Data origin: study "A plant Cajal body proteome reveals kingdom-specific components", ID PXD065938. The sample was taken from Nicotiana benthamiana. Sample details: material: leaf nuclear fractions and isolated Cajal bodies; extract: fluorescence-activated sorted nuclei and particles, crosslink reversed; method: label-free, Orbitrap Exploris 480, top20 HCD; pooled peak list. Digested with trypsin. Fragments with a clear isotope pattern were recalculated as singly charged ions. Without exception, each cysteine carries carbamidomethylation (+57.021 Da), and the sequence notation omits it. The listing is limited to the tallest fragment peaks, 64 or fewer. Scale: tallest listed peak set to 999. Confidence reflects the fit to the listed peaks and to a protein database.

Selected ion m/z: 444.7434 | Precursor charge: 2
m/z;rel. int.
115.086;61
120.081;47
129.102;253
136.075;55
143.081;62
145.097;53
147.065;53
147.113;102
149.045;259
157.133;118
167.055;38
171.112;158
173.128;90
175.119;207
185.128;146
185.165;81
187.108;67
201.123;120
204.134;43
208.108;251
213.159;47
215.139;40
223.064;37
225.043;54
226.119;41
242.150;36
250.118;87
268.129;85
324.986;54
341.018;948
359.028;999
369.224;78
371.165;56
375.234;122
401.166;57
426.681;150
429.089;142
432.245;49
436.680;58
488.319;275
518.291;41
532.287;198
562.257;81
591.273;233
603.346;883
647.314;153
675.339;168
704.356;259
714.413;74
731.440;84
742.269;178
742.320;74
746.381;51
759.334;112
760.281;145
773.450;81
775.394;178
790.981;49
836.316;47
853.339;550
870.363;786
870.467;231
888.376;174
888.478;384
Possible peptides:
1. [Acetyl]-DKDLSLR | strong, 85%
2. none of these | very weak, 15%
Molecular formula: C37H65N11O14 | Theoretical neutral mass: 887.4712 Da | Error: +1.1 ppm | Matched intensity: 20% | Bond coverage: 5 of 6 | Neutral mass: 887.472 Da | Order not fixed by the main ion series: S5-L6
Marked peaks: 175.119 y1, 268.129 b2-H2O, 375.234 y3, 401.166 b3, 488.319 y4, 603.346 y5, 714.413 y6-NH3, 731.440 y6, 888.478 p